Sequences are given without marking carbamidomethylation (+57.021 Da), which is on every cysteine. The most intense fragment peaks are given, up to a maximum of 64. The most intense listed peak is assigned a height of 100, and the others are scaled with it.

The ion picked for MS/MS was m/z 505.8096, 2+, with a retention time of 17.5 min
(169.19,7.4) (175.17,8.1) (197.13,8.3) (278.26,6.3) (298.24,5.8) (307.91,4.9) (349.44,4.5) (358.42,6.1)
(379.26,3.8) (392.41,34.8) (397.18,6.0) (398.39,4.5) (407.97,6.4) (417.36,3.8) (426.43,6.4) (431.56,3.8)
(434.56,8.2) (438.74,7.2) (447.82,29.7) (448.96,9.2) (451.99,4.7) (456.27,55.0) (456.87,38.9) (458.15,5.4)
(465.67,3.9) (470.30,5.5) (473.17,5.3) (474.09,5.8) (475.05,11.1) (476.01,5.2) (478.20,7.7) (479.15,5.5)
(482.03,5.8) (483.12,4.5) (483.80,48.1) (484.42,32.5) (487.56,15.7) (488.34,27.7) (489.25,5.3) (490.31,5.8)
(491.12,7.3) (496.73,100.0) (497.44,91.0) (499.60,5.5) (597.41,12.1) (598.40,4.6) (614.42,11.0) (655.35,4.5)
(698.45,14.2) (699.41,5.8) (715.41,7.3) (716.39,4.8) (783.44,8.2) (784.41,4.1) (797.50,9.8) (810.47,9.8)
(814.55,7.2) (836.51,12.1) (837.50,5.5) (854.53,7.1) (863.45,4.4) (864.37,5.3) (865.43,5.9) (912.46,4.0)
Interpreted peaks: 175.17 -> y1 +R, 614.42 -> y5, 715.41 -> y6 +T, 814.55 -> y7 +V, 456.27 -> y8^2 +P, 197.13 -> b2 +VP, 397.18 -> b4 +VT, 836.51 -> b8, 597.41 -> y5-NH3, 698.45 -> y6-NH3, 797.50 -> y7-NH3, 278.26 -> b3-H2O, 379.26 -> b4-H2O, 169.19 -> a2, 496.73 -> precursor-H2O^2, 598.40 -> y5-NH3 isotope, 699.41 -> y6-NH3 isotope, 837.50 -> b8 isotope
Hits:
1. VPVTPRVSR, 0.98

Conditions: The sample: run type: standard; material: synthetic tryptic peptide pool. Which instrument and fragmentation? Orbitrap Fusion ETD and CID. The fragment scans are low resolution (about ±0.5 m/z). Sample: chemically synthesised peptides.